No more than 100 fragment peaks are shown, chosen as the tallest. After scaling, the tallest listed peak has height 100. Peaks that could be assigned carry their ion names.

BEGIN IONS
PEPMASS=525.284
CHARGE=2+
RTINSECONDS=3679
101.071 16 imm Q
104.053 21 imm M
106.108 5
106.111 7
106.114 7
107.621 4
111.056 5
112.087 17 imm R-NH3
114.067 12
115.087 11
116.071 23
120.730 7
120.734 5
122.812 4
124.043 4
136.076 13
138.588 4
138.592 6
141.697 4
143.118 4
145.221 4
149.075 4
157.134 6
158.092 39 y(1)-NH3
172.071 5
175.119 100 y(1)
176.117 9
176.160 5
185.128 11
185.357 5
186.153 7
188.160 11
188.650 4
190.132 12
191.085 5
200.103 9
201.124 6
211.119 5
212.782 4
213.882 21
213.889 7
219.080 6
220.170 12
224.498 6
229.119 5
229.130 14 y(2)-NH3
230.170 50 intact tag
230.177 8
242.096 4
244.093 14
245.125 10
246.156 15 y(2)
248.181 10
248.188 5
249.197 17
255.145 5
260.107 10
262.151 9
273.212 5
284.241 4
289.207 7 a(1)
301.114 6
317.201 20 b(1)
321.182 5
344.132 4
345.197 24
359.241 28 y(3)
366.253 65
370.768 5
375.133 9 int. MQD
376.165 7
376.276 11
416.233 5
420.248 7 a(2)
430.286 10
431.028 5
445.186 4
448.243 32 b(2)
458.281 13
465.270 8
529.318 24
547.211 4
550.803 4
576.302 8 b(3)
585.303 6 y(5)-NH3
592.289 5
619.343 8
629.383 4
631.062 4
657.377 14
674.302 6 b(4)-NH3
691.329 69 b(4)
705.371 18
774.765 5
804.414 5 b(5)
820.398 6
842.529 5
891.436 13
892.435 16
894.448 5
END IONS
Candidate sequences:
#1 (+229.16)-SMQDLAR: probable, 90%
Mods: a TMT 6/10/11-plex tag on the N-terminus
Molecular formula: C40[13C]4H77N12[15N]O14S
Monoisotopic mass: 1048.5538 Da
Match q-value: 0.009
From protein: RNA helicase (Mtr4, Q9Y134)
Residues: 947-953
Measured neutral mass: 1048.553 Da
Order taken from the database: none

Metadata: Species of origin: Drosophila melanogaster. Experimental condition: material: whole embryos; time: 3-5 h after egg laying (post-MZT); extract: iPOND streptavidin pull-down of EdU-labelled nascent chromatin; multiplexed conditions: EdU pulse and thymidine chase replicates. The digest was prepared with trypsin. Which fragmentation method? HCD.